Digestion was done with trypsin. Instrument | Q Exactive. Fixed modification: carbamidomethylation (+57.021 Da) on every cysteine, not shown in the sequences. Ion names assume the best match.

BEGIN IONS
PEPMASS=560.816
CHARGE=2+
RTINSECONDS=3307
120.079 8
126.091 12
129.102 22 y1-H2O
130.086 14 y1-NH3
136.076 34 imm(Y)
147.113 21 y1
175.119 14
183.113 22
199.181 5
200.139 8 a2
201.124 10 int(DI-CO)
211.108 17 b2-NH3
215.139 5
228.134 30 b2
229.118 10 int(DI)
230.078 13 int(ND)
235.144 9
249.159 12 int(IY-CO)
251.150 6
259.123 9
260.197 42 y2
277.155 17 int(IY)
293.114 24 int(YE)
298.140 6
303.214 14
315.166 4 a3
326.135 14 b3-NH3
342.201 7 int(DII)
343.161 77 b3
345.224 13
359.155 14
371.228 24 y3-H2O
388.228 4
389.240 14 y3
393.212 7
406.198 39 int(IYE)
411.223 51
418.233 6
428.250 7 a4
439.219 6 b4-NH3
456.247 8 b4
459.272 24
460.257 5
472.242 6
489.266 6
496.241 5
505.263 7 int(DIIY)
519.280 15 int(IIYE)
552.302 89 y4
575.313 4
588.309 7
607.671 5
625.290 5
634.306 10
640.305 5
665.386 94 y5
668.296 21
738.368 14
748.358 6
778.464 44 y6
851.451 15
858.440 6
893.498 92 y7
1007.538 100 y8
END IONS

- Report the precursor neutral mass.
  By the relation M = (m/z − 1.00728) × 2, M is 1119.617 Da.

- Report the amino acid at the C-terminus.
  K, lysine.

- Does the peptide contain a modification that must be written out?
  Modifications to report: none.

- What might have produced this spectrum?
  * INDIIYEIK [99%]

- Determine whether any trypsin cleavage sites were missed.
  Missed sites: 0.

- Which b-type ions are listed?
  b2, b3 and b4.

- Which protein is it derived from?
  Dynamin N-terminal domain-containing protein (PF3D7_0821000, Q8IB44), residues 335 to 343.